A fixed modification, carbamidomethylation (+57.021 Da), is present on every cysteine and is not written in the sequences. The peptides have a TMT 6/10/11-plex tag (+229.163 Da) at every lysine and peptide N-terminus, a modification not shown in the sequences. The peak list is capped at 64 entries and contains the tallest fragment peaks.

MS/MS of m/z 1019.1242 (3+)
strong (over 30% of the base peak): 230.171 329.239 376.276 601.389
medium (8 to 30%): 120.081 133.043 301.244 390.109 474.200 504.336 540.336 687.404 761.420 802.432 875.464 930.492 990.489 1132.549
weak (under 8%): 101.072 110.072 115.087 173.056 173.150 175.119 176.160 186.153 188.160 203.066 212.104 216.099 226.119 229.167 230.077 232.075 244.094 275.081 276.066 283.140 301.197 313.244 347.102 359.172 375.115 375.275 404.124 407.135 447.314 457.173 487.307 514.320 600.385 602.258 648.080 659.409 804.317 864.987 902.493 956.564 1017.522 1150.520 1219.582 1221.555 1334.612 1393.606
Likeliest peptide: VPNFDQSDSDGDGVGDACDNCPQK
How sure: 99%
Theoretical neutral mass: 3054.3337 Da | Mass error: +5.6 ppm | Bond coverage: 18 of 23 | Order not shown by the fragments: P2-N3, G11-V14, G15-D16
Peak labels: [(376.276, "y1"), (504.336, "y2"), (601.389, "y3"), (301.197, "y3(2+)"), (761.420, "y4"), (875.464, "y5"), (990.489, "y6"), (1150.520, "y7"), (1221.555, "y8"), (1393.606, "y10"), (329.239, "b1"), (540.336, "b3"), (687.404, "b4"), (802.432, "b5"), (930.492, "b6"), (1017.522, "b7"), (1132.549, "b8"), (1219.582, "b9"), (1334.612, "b10"), (487.307, "y2-NH3"), (301.244, "a1"), (659.409, "a4"), (902.493, "a6"), (173.056, "int. DG"), (203.066, "int. SD"), (212.104, "int. PN"), (216.099, "int. QS"), (226.119, "int. PQ"), (230.077, "int. DN"), (232.075, "int. AC"), (244.094, "int. DQ"), (275.081, "int. NC"), (276.066, "int. CD"), (347.102, "int. DAC"), (359.172, "int. PNF"), (375.115, "int. DSDG"), (390.109, "int. CDN"), (404.124, "int. GDAC"), (474.200, "int. PNFD"), (602.258, "int. PNFDQ"), (101.072, "immonium Q"), (120.081, "immonium F"), (133.043, "immonium C(cam)"), (230.171, "whole tag")]

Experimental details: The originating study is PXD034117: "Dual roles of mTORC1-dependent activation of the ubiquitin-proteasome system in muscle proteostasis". The sample is from Mus musculus. Digestion enzyme: trypsin. Instrument of acquisition: Q Exactive HF.